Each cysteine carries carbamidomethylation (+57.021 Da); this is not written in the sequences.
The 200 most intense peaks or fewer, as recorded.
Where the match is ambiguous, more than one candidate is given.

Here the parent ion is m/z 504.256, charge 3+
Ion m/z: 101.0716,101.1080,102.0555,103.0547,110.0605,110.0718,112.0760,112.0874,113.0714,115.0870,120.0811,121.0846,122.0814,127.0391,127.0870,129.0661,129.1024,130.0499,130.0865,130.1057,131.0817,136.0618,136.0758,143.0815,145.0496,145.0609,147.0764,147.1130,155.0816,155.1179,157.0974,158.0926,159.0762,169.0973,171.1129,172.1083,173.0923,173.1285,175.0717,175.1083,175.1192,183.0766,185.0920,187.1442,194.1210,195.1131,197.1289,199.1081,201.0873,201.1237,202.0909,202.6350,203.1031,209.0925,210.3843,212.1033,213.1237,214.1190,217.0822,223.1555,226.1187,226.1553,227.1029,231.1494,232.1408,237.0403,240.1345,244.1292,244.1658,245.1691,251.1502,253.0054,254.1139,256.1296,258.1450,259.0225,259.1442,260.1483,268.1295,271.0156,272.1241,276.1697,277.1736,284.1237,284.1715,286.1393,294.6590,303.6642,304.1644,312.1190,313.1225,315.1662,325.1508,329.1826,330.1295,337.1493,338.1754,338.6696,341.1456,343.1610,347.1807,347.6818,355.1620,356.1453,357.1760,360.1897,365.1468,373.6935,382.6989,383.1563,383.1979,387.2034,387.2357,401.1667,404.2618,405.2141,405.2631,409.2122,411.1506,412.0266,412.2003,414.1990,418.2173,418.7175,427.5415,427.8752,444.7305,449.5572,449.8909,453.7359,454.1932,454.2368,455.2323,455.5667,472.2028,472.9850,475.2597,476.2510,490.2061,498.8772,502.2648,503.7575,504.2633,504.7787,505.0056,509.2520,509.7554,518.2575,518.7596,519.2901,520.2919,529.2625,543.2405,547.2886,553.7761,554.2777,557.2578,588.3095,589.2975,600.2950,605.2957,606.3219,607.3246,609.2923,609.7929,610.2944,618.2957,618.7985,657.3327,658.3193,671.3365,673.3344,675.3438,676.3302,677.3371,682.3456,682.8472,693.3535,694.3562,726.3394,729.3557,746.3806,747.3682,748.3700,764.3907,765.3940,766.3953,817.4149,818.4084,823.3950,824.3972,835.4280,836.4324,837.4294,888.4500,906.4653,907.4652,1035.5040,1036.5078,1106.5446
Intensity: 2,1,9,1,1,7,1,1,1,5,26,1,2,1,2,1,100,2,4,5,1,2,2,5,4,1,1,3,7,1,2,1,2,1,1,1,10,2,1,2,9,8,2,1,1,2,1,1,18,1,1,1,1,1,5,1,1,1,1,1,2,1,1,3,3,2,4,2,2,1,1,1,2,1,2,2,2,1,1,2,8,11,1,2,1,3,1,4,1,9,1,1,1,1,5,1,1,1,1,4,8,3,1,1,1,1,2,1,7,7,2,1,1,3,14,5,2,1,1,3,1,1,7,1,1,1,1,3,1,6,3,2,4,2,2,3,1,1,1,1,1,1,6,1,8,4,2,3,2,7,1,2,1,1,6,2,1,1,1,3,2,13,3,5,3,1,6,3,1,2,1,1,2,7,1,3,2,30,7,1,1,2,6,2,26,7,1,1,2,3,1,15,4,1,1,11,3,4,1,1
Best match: FKEAEAAASSDKTR
Conf.: firm
Chemical formula: C63H103N19O24
Cleavages seen: 13 of 13
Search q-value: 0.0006
Order taken from the database: none
Ions assigned: imm K 101.1080 | imm E 102.0555 | imm R-NH3 112.0874 | int(AA-CO) 115.0870 | imm F 120.0811 | imm F M+1 121.0846 | int(AS-CO) 131.0817 | int(AA) 143.0815 | int(SS-CO) 147.0764 | y1-NH3 158.0926 | int(AS) 159.0762 | int(EA-CO) 173.0923 | int(SS) 175.0717 | y1 175.1192 | int(EA-H2O) 183.0766 | y3-NH3++ 194.1210 | int(EA) 201.0873 | int(EA) M+1 202.0909 | y3++ 202.6350 | int(AAA) 214.1190 | int(KE-H2O) 240.1345 | int(DK) 244.1292 | int(AEA-H2O) 254.1139 | int(KE) 258.1450 | b2-NH3 259.1442 | int(AEA) 272.1241 | b2 276.1697 | b2 M+1 277.1736 | y5-H2O++ 294.6590 | y5++ 303.6642 | y5++ M+1 304.1644 | int(EAE-H2O) 312.1190 | int(EAE-H2O) M+1 313.1225 | int(KEA) 329.1826 | int(EAE) 330.1295 | y6-H2O++ 338.1754 | b6++ 338.6696 | int(AEAA) 343.1610 | y6++ 347.1807 | y6++ M+1 347.6818 | y7-H2O++ 373.6935 | y7++ 382.6989 | y7++ M+1 383.1979 | b3-H2O 387.2034 | y3-NH3 387.2357 | int(EAEA) 401.1667 | y3 404.2618 | b3 405.2141 | y3 M+1 405.2631 | y8-H2O++ 409.2122 | y8++ 418.2173 | y8++ M+1 418.7175 | y9-H2O++ 444.7305 | y9++ 453.7359 | y9++ M+1 454.2368 | y13+++ 455.2323 | y13+++ M+1 455.5667 | b4 476.2510 | y4-NH3 502.2648 | y10-H2O++ 509.2520 | y10-H2O++ M+1 509.7554 | y10++ 518.2575 | y10++ M+1 518.7596 | y4 519.2901 | y4 M+1 520.2919 | y11++ 553.7761 | y11++ M+1 554.2777 | y5-H2O 588.3095 | y5-NH3 589.2975 | b5 605.2957 | y5 606.3219 | y5 M+1 607.3246 | b12-H2O++ 609.2923 | b12-H2O++ M+1 609.7929 | b12-H2O++ M+2 610.2944 | b12++ 618.2957 | b12++ M+1 618.7985 | b6-H2O 658.3193 | y13-H2O++ 673.3344 | y6-H2O 675.3438 | b6 676.3302 | b6 M+1 677.3371 | y13++ 682.3456 | y13++ M+1 682.8472 | y6 693.3535 | y6 M+1 694.3562 | b7-H2O 729.3557 | y7-H2O 746.3806 | b7 747.3682 | b7 M+1 748.3700 | y7 764.3907 | y7 M+1 765.3940 | y7 M+2 766.3953 | y8-H2O 817.4149 | b8 818.4084 | y8 835.4280 | y8 M+1 836.4324 | y8 M+2 837.4294 | y9-H2O 888.4500 | y9 906.4653 | y9 M+1 907.4652 | y10 1035.5040 | y10 M+1 1036.5078 | y11 1106.5446

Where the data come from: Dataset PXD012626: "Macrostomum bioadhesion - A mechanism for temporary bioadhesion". Source species: Macrostomum lignano. Experimental condition: strain: DV1. The peptides result from digestion with trypsin. Fragmentation by HCD; spectra measured on Q Exactive.